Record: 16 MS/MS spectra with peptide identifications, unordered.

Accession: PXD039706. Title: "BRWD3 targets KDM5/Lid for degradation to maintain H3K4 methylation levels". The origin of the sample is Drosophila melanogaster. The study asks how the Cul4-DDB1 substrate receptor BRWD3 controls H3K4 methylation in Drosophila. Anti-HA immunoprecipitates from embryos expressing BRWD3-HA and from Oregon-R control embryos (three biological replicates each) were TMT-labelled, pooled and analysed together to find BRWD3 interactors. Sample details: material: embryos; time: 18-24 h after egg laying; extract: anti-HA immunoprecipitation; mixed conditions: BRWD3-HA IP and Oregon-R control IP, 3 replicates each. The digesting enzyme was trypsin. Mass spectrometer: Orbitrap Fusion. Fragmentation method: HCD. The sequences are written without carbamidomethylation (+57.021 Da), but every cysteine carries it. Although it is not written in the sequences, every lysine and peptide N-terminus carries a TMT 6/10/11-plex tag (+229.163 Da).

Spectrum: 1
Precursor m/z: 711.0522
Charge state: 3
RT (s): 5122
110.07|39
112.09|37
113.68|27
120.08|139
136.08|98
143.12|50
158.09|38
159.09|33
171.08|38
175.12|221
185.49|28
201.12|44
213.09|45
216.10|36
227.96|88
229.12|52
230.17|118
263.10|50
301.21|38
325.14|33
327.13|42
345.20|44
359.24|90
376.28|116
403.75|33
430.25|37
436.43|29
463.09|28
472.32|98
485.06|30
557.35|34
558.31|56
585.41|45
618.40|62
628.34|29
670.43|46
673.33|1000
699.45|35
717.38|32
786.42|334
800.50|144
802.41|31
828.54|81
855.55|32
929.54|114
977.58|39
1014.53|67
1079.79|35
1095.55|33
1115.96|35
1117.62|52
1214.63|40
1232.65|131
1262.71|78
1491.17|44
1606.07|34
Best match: AEAGDIIDSTETNLIALR (near certain)
Cleavages seen: 14 of 17
Precursor neutral mass: 2130.135 Da
Order not fixed by the main ion series: A3-G4, S9-T10, A16-L17
Fragment annotation: 673.33 is b5 | 786.42 is b6 | 175.12 is y1 | 800.50 is y7 | 1232.65 is y11 | 230.17 is tag ion | 929.54 is y8 | 472.32 is y4 | 359.24 is y3 | 1014.53 is b8 | 558.31 is b4 | 229.12 is int DI | 1117.62 is y10 | 585.41 is y5 | 201.12 is int DI-CO | 1214.63 is y11-H2O | 158.09 is y1-NH3 | 301.21 is b1 | 112.09 is R-NH3 immonium | 430.25 is b2 | 216.10 is int TN | 699.45 is y6

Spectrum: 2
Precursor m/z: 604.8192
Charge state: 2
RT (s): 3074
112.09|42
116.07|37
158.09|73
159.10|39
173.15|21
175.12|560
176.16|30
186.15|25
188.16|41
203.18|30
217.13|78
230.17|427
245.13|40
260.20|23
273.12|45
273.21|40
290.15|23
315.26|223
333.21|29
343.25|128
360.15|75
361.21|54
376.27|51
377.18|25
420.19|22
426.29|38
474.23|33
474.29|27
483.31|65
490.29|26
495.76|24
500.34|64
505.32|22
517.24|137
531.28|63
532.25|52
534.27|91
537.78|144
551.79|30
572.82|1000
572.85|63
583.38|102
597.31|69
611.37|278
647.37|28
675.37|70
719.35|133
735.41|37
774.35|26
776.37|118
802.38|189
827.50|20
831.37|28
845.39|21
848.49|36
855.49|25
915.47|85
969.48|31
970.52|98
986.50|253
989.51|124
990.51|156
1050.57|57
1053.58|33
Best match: LM[Oxidation]GQPFDR (near certain)
Cleavages seen: 5 of 7
Precursor neutral mass: 1207.624 Da
Order not fixed by the main ion series: G3-Q4, P5-F6
Fragment annotation: 572.82 is precursor-CH4SO++ | 175.12 is y1 | 230.17 is tag ion | 611.37 is b4-CH4SO | 315.26 is a1 | 802.38 is y7-CH4SO | 517.24 is y4-NH3 | 719.35 is y6 | 343.25 is b1 | 970.52 is b7-CH4SO | 534.27 is y4 | 360.15 is int PFD | 158.09 is y1-NH3 | 675.37 is b4 | 483.31 is b3-CH4SO | 273.12 is y2-NH3 | 112.09 is R-NH3 immonium | 426.29 is b2-CH4SO | 647.37 is a4 | 490.29 is b2 | 855.49 is b6-CH4SO | 290.15 is y2 | 420.19 is y3-NH3

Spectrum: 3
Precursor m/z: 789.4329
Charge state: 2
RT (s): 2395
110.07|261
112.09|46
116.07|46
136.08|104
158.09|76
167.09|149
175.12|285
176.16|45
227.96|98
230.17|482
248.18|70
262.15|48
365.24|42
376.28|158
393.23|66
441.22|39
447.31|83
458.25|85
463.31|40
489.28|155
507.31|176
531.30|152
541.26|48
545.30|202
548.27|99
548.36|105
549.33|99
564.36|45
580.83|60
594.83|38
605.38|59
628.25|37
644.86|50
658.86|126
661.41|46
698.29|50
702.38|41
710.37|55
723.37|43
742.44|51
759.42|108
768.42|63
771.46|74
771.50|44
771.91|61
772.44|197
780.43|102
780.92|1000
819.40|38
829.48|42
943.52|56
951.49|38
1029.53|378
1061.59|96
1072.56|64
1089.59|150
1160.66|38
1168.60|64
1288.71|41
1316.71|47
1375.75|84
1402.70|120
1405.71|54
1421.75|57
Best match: YRPISNEVQSR (near certain)
Cleavages seen: 7 of 10
Precursor neutral mass: 1576.851 Da
Order not fixed by the main ion series: P3-I4, S5-E7
Fragment annotation: 780.92 is precursor-NH3++ | 230.17 is tag ion | 1029.53 is y9 | 175.12 is y1 | 545.30 is b7++ | 489.28 is y4 | 1089.59 is b7 | 658.86 is b9++ | 136.08 is Y immonium | 780.43 is precursor-H2O++ | 549.33 is b2 | 1061.59 is a7 | 158.09 is y1-NH3 | 393.23 is b1 | 1168.60 is y10-NH3 | 1072.56 is b7-NH3 | 943.52 is b6-NH3 | 742.44 is b4-NH3 | 541.26 is int PISNE | 262.15 is y2 | 1316.71 is b9 | 112.09 is R-NH3 immonium | 365.24 is a1 | 829.48 is b5-NH3 | 702.38 is b10++ | 594.83 is b8++ | 819.40 is y7

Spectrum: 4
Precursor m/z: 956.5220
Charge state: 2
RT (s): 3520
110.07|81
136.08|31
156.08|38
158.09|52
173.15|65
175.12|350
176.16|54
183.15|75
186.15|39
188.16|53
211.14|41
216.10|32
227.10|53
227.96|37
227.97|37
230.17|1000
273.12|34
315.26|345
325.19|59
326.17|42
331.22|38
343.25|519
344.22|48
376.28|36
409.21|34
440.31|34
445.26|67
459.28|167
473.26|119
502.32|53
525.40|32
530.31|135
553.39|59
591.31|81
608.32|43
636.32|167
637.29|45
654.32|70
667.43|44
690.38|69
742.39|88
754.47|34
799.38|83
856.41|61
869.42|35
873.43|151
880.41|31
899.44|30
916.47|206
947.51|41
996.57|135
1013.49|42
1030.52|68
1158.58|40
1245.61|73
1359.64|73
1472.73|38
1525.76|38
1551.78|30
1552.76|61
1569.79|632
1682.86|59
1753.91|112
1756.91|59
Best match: LPLNSQNPEVTVTDR (near certain)
Cleavages seen: 10 of 14
Precursor neutral mass: 1911.029 Da
Order not fixed by the main ion series: P8-E9, T11-D14
Fragment annotation: 230.17 is tag ion | 1569.79 is y14 | 343.25 is b1 | 175.12 is y1 | 315.26 is a1 | 916.47 is y8 | 996.57 is b7 | 591.31 is y5 | 183.15 is int PL-CO | 1359.64 is y12 | 1245.61 is y11 | 654.32 is int PLNSQN | 690.38 is y6 | 1030.52 is y9 | 1552.76 is y14-NH3 | 553.39 is b3 | 325.19 is int PLN | 227.10 is int PE | 158.09 is y1-NH3 | 667.43 is b4 | 1013.49 is y9-NH3 | 326.17 is int PEV | 947.51 is precursor-H2O++ | 211.14 is int PL | 1158.58 is y10 | 1472.73 is y13 | 273.12 is y2-NH3 | 440.31 is b2 | 754.47 is b5 | 525.40 is a3 | 216.10 is int SQ | 1551.78 is y14-H2O | 899.44 is y8-NH3

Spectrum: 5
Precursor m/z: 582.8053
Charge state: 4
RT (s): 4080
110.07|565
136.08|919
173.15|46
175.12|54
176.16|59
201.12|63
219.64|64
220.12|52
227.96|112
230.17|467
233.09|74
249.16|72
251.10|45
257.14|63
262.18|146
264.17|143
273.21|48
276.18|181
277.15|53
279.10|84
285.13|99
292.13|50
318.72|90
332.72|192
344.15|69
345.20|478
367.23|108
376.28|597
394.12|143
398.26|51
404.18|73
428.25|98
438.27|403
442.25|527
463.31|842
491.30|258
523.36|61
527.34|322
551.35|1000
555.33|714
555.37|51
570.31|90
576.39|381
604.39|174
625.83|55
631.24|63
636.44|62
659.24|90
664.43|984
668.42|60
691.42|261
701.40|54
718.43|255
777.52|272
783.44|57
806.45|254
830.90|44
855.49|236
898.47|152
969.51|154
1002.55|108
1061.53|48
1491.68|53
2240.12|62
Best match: DPIIDDYQHFHNLDK (near certain)
Cleavages seen: 14 of 14
Precursor neutral mass: 2327.192 Da
Order not fixed by the main ion series: none
Fragment annotation: 136.08 is Y immonium | 555.33 is b3 | 376.28 is y1 | 110.07 is H immonium | 442.25 is b2 | 345.20 is b1 | 230.17 is tag ion | 527.34 is a3 | 491.30 is y2 | 718.43 is y4 | 855.49 is y5 | 604.39 is y3 | 898.47 is b6 | 394.12 is int DDY | 1002.55 is y6 | 285.13 is int HF | 428.25 is y5++ | 570.31 is y7++ | 279.10 is int DY | 344.15 is int IDD | 257.14 is int HF-CO | 668.42 is b4 | 783.44 is b5 | 625.83 is y8-NH3++ | 701.40 is y4-NH3 | 292.13 is int YQ | 1061.53 is b7 | 251.10 is int DY-CO | 830.90 is y11++

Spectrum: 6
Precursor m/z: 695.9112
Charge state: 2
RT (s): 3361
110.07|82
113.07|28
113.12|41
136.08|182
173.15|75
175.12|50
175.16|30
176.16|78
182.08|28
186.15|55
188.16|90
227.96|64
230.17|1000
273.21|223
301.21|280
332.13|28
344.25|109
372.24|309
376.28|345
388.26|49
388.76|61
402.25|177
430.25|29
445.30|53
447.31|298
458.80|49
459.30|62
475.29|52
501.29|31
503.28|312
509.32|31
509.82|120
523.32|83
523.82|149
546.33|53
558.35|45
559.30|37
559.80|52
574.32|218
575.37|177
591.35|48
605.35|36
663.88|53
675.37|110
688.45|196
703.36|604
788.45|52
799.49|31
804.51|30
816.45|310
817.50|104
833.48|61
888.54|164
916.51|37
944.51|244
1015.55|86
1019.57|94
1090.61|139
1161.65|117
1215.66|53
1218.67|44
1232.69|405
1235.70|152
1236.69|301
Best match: AAMAELQAK (near certain)
Cleavages seen: 8 of 8
Precursor neutral mass: 1389.808 Da
Order not fixed by the main ion series: none
Fragment annotation: 230.17 is tag ion | 703.36 is b5 | 376.28 is y1 | 503.28 is b3 | 816.45 is b6 | 372.24 is b2 | 447.31 is y2 | 301.21 is b1 | 944.51 is b7 | 273.21 is a1 | 574.32 is b4 | 688.45 is y4 | 575.37 is y3 | 888.54 is y6 | 1090.61 is y8 | 675.37 is a5 | 344.25 is a2 | 817.50 is y5 | 1019.57 is y7 | 1015.55 is b8 | 546.33 is a4 | 788.45 is a6 | 475.29 is a3 | 558.35 is y3-NH3 | 916.51 is a7 | 501.29 is y7-H2O++ | 799.49 is y5-H2O | 332.13 is int MAE

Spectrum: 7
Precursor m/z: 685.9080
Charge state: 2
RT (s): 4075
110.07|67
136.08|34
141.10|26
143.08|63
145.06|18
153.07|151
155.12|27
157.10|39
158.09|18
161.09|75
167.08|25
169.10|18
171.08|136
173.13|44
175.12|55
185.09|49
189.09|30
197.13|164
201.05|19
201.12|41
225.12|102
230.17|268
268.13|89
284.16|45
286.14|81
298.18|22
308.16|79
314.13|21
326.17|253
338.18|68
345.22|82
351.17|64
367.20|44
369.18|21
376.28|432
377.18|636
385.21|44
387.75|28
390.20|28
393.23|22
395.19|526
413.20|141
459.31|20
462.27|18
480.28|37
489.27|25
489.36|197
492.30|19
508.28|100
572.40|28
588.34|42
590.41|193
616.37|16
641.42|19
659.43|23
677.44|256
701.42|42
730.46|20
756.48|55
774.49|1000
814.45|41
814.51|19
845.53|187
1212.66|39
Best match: CVVILPDGIR (very likely)
Cleavages seen: 7 of 9
Precursor neutral mass: 1369.801 Da
Order not fixed by the main ion series: P6-D7, G8-I9
Fragment annotation: 230.17 is tag ion | 345.22 is y3 | 175.12 is y1 | 701.42 is b4 | 588.34 is b3 | 390.20 is b1 | 489.27 is b2 | 814.51 is b5 | 158.09 is y1-NH3

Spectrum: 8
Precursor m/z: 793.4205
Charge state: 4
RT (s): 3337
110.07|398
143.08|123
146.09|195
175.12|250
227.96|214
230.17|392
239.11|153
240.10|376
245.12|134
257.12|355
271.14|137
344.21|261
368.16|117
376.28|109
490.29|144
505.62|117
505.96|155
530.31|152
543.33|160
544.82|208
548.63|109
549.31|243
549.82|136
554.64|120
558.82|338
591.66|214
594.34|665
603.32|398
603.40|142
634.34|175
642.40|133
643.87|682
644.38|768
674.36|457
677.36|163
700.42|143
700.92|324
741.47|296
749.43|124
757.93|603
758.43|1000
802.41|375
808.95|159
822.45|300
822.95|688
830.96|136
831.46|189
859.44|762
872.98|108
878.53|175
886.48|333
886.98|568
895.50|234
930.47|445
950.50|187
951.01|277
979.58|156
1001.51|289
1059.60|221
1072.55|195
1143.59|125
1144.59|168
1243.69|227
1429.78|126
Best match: ALEVVHTHAVLDEQQQAAAAGGAAGGGGISR (near certain)
Cleavages seen: 22 of 30
Precursor neutral mass: 3169.653 Da
Order not fixed by the main ion series: A1-E3, G22-A23, G25-S30
Fragment annotation: 758.43 is b12++ iso1 | 644.38 is b10++ iso1 | 859.44 is y11 | 643.87 is b10++ | 594.34 is b9++ | 757.93 is b12++ | 886.98 is b14++ iso1 | 674.36 is y8 | 930.47 is y12 | 110.07 is H immonium | 603.32 is y7 | 230.17 is tag ion | 802.41 is y10 | 257.12 is int QQ | 558.82 is b8++ | 886.48 is b14++ | 822.45 is b13++ | 741.47 is b5 | 1001.51 is y13 | 951.01 is b15++ iso1 | 175.12 is y1 | 1072.55 is y14 | 950.50 is b15++ | 878.53 is b6 | 1144.59 is y15 iso1 | 543.33 is b3 | 979.58 is b7 | 505.96 is b12+++ iso1 | 239.11 is int HT | 490.29 is b7++ | 700.42 is b11++ | 271.14 is int QAA | 549.82 is b8-H2O++ | 245.12 is y2-NH3 | 642.40 is b4 | 1143.59 is y15 | 143.08 is int AA | 505.62 is b12+++ | 548.63 is b13+++

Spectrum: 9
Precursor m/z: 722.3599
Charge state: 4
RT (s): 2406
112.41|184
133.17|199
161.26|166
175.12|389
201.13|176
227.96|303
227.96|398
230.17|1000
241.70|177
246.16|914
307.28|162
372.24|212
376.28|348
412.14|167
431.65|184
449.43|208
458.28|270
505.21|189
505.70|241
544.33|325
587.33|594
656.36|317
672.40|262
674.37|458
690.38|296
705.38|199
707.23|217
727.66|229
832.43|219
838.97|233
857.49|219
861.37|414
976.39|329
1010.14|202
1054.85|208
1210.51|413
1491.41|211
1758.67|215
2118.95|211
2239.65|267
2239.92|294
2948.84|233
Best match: AASQSASSTIDAKPHDGEDAAGDAR (very likely)
Cleavages seen: 9 of 24
Precursor neutral mass: 2885.410 Da
Order not fixed by the main ion series: A1-A2, S3-Q4, A6-S7, S8-K13, P14-H15, G17-D23
Fragment annotation: 230.17 is tag ion | 246.16 is y2 | 587.33 is b4 | 674.37 is b5 | 861.37 is y9 | 1210.51 is y12 | 175.12 is y1 | 976.39 is y10 | 544.33 is int DAK | 656.36 is b5-H2O | 838.97 is b13++ | 832.43 is b7 | 372.24 is b2

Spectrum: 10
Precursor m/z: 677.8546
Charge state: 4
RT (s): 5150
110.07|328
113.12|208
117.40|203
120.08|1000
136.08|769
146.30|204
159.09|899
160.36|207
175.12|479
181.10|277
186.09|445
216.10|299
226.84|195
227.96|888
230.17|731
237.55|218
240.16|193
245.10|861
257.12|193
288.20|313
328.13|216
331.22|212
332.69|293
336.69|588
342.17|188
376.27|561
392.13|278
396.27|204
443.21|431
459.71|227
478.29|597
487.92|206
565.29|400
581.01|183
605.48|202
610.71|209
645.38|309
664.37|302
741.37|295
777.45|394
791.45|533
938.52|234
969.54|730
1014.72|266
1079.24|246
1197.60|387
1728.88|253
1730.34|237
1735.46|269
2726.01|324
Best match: TFWLTTNAAIPM[Oxidation]M[Oxidation]PVENIEIR (very likely)
Cleavages seen: 7 of 20
Precursor neutral mass: 2707.389 Da
Order not fixed by the main ion series: T5-M13, P14-E19
Fragment annotation: 120.08 is F immonium | 159.09 is W immonium | 230.17 is tag ion | 969.54 is y8 | 478.29 is b2 | 175.12 is y1 | 777.45 is b4 | 288.20 is y2 | 664.37 is b3 | 392.13 is int PM[Oxidation]M[Oxidation] | 331.22 is b1 | 257.12 is int NAA

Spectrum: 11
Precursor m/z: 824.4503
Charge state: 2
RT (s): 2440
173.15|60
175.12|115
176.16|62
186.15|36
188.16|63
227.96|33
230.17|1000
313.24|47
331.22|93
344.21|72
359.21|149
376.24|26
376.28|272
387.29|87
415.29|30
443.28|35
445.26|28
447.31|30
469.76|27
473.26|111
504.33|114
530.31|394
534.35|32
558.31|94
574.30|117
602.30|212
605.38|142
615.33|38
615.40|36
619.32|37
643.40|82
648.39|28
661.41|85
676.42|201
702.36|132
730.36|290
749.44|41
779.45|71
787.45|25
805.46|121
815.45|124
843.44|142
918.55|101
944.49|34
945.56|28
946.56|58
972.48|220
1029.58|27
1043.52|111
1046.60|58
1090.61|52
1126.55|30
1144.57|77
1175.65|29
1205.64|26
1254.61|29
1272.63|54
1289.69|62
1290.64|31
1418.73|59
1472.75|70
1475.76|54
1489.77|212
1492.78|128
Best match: ENEQLEATQK (near certain)
Cleavages seen: 9 of 9
Precursor neutral mass: 1646.886 Da
Order not fixed by the main ion series: none
Fragment annotation: 230.17 is tag ion | 730.36 is b4 | 376.28 is y1 | 972.48 is b6 | 602.30 is b3 | 676.42 is y4 | 359.21 is b1 | 605.38 is y3 | 843.44 is b5 | 702.36 is a4 | 815.45 is precursor-H2O++ | 805.46 is y5 | 574.30 is a3 | 504.33 is y2 | 1043.52 is b7 | 473.26 is b2 | 918.55 is y6 | 331.22 is a1 | 1144.57 is b8 | 1289.69 is y9 | 1046.60 is y7 | 1272.63 is b9 | 944.49 is a6 | 1126.55 is b8-H2O | 1254.61 is b9-H2O | 1175.65 is y8 | 445.26 is a2 | 1029.58 is y7-NH3 | 787.45 is y5-H2O

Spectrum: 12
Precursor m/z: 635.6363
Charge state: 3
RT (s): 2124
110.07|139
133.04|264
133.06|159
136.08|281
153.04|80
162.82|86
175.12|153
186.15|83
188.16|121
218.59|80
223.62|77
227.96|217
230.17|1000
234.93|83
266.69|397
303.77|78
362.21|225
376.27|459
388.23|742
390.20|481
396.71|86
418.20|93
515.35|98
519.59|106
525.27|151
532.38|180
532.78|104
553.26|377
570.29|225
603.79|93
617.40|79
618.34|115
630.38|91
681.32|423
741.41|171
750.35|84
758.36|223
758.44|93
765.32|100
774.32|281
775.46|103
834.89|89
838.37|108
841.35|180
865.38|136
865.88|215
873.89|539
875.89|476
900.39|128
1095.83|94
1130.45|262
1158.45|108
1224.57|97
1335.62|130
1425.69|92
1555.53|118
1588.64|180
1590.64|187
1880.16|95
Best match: CYQCSSDQDRK (near certain)
Cleavages seen: 7 of 10
Precursor neutral mass: 1903.887 Da
Order not fixed by the main ion series: S5-D7, Q8-D9
Fragment annotation: 230.17 is tag ion | 388.23 is y4++ | 390.20 is b1 | 376.27 is y1 | 681.32 is b3 | 266.69 is y2++ | 553.26 is b2 | 136.08 is Y immonium | 133.04 is C(cam) immonium | 1130.45 is b7 | 362.21 is a1 | 758.36 is y10++ | 532.38 is y2 | 841.35 is b4 | 525.27 is a2 | 1335.62 is y9-NH3 | 532.78 is y7++ | 775.46 is y4 | 765.32 is b10++ | 515.35 is y2-NH3 | 1224.57 is y8 | 603.79 is y8-H2O++ | 758.44 is y4-NH3 | 630.38 is y3-NH3

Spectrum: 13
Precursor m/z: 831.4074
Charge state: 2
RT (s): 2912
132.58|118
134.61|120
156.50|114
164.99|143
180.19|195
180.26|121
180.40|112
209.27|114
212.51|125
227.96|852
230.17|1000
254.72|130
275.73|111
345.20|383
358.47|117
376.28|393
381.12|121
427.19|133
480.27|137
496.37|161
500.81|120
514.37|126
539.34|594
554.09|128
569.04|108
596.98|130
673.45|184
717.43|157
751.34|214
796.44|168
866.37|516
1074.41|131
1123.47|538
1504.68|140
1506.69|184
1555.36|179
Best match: DYNEDAADYK (near certain)
Cleavages seen: 5 of 9
Precursor neutral mass: 1660.800 Da
Order not fixed by the main ion series: Y2-E4, A6-D8
Fragment annotation: 230.17 is tag ion | 539.34 is y2 | 1123.47 is b8 | 866.37 is b5 | 376.28 is y1 | 345.20 is b1 | 751.34 is b4 | 796.44 is y5 | 480.27 is a2

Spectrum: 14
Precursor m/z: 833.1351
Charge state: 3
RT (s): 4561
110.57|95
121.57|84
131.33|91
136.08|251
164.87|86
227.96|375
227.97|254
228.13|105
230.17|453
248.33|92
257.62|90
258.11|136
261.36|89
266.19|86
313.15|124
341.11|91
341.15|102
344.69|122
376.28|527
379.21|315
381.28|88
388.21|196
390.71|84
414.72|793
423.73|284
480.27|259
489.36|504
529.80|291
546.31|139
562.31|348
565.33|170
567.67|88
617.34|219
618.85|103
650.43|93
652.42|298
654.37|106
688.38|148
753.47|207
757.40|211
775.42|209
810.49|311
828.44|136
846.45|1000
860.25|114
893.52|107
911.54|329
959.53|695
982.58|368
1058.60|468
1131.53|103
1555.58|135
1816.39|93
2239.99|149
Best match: STQAASALVAGETVATGTYLK (near certain)
Cleavages seen: 14 of 20
Precursor neutral mass: 2496.383 Da
Order not fixed by the main ion series: S1-Q3, A10-V14
Fragment annotation: 846.45 is b7 | 959.53 is b8 | 376.28 is y1 | 489.36 is y2 | 1058.60 is b9 | 230.17 is tag ion | 982.58 is y7 | 911.54 is y6 | 810.49 is y5 | 652.42 is y3 | 136.08 is Y immonium | 617.34 is b4 | 757.40 is b6-H2O | 775.42 is b6 | 753.47 is y4 | 688.38 is b5 | 546.31 is b3 | 258.11 is int AGE | 828.44 is b7-H2O | 893.52 is y6-H2O | 228.13 is int VAG

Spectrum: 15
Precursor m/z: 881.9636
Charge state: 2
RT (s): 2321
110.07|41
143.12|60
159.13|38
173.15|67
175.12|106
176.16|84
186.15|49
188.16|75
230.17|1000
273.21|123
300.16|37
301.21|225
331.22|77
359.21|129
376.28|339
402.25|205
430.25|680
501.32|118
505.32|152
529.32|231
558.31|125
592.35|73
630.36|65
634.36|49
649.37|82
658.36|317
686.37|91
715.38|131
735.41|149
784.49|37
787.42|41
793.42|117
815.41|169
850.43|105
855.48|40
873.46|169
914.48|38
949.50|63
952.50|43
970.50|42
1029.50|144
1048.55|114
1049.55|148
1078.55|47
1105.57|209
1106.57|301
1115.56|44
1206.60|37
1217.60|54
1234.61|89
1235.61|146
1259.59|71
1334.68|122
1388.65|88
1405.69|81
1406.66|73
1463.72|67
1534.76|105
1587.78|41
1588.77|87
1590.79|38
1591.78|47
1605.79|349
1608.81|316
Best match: AEVEGPASGSGSEK (near certain)
Cleavages seen: 10 of 13
Precursor neutral mass: 1761.913 Da
Order not fixed by the main ion series: P6-S8, G9-S10
Fragment annotation: 230.17 is tag ion | 430.25 is b2 | 376.28 is y1 | 658.36 is b4 | 529.32 is b3 | 301.21 is b1 | 1105.57 is y10 | 402.25 is a2 | 873.46 is precursor-NH3++ | 505.32 is y2 | 1049.55 is y9 iso1 | 715.38 is b5 | 273.21 is a1 | 501.32 is a3 | 793.42 is y6 | 1048.55 is y9 | 1234.61 is y11 | 649.37 is y4 | 592.35 is y3 | 630.36 is a4 | 970.50 is b8

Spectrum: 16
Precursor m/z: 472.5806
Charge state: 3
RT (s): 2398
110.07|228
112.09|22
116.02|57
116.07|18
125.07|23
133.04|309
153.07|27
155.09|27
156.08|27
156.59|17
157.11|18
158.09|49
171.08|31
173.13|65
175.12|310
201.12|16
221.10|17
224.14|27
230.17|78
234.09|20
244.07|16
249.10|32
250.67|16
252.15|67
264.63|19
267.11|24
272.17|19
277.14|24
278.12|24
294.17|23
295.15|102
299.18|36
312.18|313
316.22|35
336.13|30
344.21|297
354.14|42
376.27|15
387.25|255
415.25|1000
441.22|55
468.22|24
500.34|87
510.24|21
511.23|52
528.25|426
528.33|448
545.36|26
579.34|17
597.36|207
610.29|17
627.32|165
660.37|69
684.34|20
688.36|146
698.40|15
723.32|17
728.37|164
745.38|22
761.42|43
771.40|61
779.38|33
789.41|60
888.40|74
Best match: NALCTVSEHR (near certain)
Cleavages seen: 9 of 9
Precursor neutral mass: 1414.720 Da
Order not fixed by the main ion series: none
Fragment annotation: 415.25 is b2 | 528.33 is b3 | 528.25 is y4 | 312.18 is y2 | 175.12 is y1 | 133.04 is C(cam) immonium | 344.21 is b1 | 387.25 is a2 | 110.07 is H immonium | 627.32 is y5 | 728.37 is y6 | 688.36 is b4 | 295.15 is y2-NH3 | 500.34 is a3 | 230.17 is tag ion | 888.40 is y7 | 660.37 is a4 | 173.13 is int TV-CO | 771.40 is b5-H2O | 789.41 is b5 | 441.22 is y3 | 511.23 is y4-NH3 | 158.09 is y1-NH3 | 761.42 is a5 | 354.14 is int SEH | 316.22 is a1 | 249.10 is int EH-H2O | 336.13 is int SEH-H2O | 267.11 is int EH | 294.17 is y2-H2O | 112.09 is R-NH3 immonium | 510.24 is y4-H2O | 264.63 is y4++ | 157.11 is y1-H2O | 610.29 is y5-NH3 | 156.59 is y2++ | 201.12 is int TV